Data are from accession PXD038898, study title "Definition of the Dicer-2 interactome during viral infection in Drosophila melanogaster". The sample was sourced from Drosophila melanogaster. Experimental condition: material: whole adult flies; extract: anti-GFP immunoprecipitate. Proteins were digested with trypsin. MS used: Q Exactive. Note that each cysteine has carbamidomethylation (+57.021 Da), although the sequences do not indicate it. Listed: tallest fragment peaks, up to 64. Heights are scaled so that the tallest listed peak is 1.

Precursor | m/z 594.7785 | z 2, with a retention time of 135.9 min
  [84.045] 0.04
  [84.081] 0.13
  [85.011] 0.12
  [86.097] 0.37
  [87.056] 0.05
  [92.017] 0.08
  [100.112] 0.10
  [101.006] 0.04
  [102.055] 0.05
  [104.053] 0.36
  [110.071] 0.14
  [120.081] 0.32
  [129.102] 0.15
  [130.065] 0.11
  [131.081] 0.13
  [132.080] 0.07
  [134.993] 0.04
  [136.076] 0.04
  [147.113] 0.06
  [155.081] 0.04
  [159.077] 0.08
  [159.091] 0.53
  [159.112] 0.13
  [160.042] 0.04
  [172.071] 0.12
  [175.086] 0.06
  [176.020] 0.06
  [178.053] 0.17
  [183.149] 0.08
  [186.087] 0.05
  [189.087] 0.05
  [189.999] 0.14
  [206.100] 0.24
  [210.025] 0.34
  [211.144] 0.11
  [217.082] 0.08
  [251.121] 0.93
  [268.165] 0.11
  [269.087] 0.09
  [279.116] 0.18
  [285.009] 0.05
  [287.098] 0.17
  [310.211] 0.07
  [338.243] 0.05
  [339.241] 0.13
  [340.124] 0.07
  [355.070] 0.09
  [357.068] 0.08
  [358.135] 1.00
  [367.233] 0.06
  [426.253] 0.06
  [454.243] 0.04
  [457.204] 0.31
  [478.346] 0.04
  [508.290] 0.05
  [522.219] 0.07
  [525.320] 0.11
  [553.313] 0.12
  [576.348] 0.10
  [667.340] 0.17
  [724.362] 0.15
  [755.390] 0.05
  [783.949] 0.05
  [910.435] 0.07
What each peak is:
  358.14 y3
  251.12 a2
  159.09 imm. W
  86.10 imm. L/I
  104.05 imm. M
  120.08 imm. F
  457.20 y4
  279.12 b2
  667.34 y6
  287.10 y2
  724.36 y7
  110.07 imm. H
  172.07 y1
  211.14 internal PL
  268.17 internal GPL
  269.09 y2-H2O
  183.15 internal PL-CO
  340.12 y3-H2O
  310.21 internal PLV
  910.44 y8
  522.22 b4
  367.23 internal GPLV
  155.08 internal GP
  454.24 internal WGPL
Best candidate: MFWGPLVADH(+15.99)
Assignment confidence: fairly high, 90%
Elemental formula: C56H77N13O14S; Monoisotopic mass: 1187.5434 Da; Precursor error: -0.8 ppm; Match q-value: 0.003; Protein match: Sarcoplasmic calcium-binding protein, isoform C (CBP, M9PHB8); Protein's organism: Drosophila melanogaster; Neutral mass: 1187.542 Da; Residues the ladder does not order: M1-F2, P5-L6